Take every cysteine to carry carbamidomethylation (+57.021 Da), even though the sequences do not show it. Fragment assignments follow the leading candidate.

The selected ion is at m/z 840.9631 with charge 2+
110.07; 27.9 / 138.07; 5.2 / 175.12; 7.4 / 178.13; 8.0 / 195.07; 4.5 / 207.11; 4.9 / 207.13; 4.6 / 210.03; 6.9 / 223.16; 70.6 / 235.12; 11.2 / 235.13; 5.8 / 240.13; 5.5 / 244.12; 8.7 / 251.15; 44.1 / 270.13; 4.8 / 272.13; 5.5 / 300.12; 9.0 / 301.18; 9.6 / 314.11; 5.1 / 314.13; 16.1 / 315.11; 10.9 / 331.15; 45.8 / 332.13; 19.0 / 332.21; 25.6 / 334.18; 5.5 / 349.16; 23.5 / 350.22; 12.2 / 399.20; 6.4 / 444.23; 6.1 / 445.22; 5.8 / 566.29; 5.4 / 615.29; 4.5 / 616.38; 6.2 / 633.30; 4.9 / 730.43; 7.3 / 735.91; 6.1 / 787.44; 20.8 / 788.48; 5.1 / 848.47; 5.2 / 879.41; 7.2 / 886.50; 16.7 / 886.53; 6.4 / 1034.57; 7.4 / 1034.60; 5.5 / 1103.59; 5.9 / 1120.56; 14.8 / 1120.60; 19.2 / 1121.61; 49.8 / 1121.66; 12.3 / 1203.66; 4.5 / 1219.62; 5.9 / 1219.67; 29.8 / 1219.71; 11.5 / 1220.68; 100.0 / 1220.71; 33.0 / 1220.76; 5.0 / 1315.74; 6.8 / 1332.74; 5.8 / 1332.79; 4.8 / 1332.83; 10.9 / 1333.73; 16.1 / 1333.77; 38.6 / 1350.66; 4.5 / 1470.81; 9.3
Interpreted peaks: [(110.07, "imm. H"), (175.12, "y1"), (195.07, "b2-NH3"), (331.15, "b3-H2O"), (332.13, "b3-NH3"), (349.16, "b3"), (399.20, "VGNQ internal"), (444.23, "b4-H2O"), (445.22, "b4-NH3"), (616.38, "y5"), (730.43, "y6"), (787.44, "y7"), (886.50, "y8"), (1103.59, "y10-NH3"), (1120.60, "y10"), (1219.67, "y11"), (1315.74, "y12-NH3"), (1332.74, "y12")]
Ranking:
1. NPHIVSFVGNQVTIR | high, 99%
Modified residues: none | Formula: C75H121N23O21 | Error: +0.5 ppm | Matched intensity: 29% | Backbone bonds with an ion: 8 of 14 | Protein match: Intraflagellar transport protein 80 homolog (Ift80, Q8K057) | Position in protein: 560-574 | Organism: Mus musculus | Observed mass: 1679.912 Da | Order taken from the database: N1-H3, S6-F7, Q11-I14

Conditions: Sampled organism(s): Mus musculus. Conditions of this sample: material: testis; genotype: PRSS37-EGFP knock-in heterozygous; extract: anti-GFP immunoprecipitation. The protease used was trypsin. The instrument in this experiment was TripleTOF 5600.